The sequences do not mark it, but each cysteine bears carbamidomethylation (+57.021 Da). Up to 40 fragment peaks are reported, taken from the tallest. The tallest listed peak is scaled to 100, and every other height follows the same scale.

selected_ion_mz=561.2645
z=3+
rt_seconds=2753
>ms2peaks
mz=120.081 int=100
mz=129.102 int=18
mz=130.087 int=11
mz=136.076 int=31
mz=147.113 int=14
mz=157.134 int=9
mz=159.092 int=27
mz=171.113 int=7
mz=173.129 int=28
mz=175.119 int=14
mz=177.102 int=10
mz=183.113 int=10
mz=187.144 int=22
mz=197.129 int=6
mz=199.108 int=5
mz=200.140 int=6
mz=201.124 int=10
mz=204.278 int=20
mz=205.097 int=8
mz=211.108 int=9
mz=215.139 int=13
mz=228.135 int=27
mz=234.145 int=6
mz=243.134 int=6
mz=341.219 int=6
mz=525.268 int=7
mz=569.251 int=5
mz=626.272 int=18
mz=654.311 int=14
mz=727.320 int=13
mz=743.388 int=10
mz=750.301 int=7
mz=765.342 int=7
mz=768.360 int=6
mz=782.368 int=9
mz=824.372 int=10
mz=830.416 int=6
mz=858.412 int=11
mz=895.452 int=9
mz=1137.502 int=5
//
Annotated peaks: 175.119: y1+ | 569.251: y4+ | 626.272: y5+ | 727.320: y6+ | 824.372: y7+ | 1137.502: y10+ | 205.097: b2+ | 858.412: b8+ | 177.102: a2+ | 830.416: a8+ | 120.081: imm(F)
Putative peptide: FGPSRPSEPTGSFCR
Assignment confidence: 0.99
Monoisotopic mass: 1680.7678 Da
Mass error: +2.3 ppm
Explained intensity: 36%
Precursor neutral mass: 1680.772 Da
Residues whose order the peaks leave open: F1-G2, P3-R5, P6-E8, S12-C14

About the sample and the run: Protease for the digest: trypsin. Data were collected on Q Exactive.